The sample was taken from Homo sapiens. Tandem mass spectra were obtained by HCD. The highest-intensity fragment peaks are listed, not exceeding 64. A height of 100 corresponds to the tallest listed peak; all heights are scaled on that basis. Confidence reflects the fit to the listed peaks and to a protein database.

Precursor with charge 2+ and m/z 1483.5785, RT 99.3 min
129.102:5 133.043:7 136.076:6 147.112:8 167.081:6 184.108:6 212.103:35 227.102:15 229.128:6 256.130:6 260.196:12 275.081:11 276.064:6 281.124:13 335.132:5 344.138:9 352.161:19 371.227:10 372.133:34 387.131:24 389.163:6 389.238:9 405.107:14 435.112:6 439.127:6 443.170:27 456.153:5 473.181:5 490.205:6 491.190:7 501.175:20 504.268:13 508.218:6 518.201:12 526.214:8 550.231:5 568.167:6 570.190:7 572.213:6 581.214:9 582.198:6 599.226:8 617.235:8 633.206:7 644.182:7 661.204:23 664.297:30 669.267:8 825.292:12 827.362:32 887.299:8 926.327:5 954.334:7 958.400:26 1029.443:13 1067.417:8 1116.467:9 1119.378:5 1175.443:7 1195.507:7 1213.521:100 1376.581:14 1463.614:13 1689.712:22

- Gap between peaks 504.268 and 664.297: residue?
  The residue mass of cysteine (C) with carbamidomethylation is 160.031, which matches the gap of 160.029.

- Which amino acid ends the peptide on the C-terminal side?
  Lysine (K)

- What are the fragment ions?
  * 147.112 = y1
* 260.196 = y2
* 389.238 = y3
* 504.268 = y4
* 664.297 = y5
* 827.362 = y6
* 958.400 = y7
* 1029.443 = y8
* 1116.467 = y9
* 1213.521 = y10
* 1376.581 = y11
* 1463.614 = y12
* 1689.712 = y14
* 617.235 = b6
* 129.102 = y1-H2O
* 371.227 = y3-H2O
* 1195.507 = y10-H2O
* 599.226 = b6-H2O
* 184.108 = PN-CO internal
* 212.103 = PN internal
* 227.102 = PE internal
* 256.130 = PSA internal
* 275.081 = NC[Carbamidomethyl] internal
* 276.064 = C[Carbamidomethyl]D internal
* 372.133 = PNC[Carbamidomethyl] internal
* 387.131 = PEC[Carbamidomethyl] internal
* 405.107 = C[Carbamidomethyl]DE internal
* 435.112 = C[Carbamidomethyl]NC[Carbamidomethyl] internal
* 439.127 = YC[Carbamidomethyl]D internal
* 443.170 = PNC[Carbamidomethyl]A internal
* 501.175 = PEC[Carbamidomethyl]N internal
* 550.231 = PSAMY internal
* 568.167 = YC[Carbamidomethyl]DE internal
* 661.204 = PEC[Carbamidomethyl]NC[Carbamidomethyl] internal
* 669.267 = PNC[Carbamidomethyl]APE internal
* 133.043 = immonium C(cam)
* 136.076 = immonium Y

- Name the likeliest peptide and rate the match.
  SSPNC[Carbamidomethyl]APEC[Carbamidomethyl]NC[Carbamidomethyl]PESYPSAMYC[Carbamidomethyl]DELK, probability 99%

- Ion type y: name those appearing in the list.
  y1, y2, y3, y4, y5, y6, y7, y8, y9, y10, y11, y12 and y14.

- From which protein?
  Lumican (LUM, P51884), residues 33 to 57.

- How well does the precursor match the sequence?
  The theoretical m/z is 1483.5739, which gives an error of +3.1 ppm.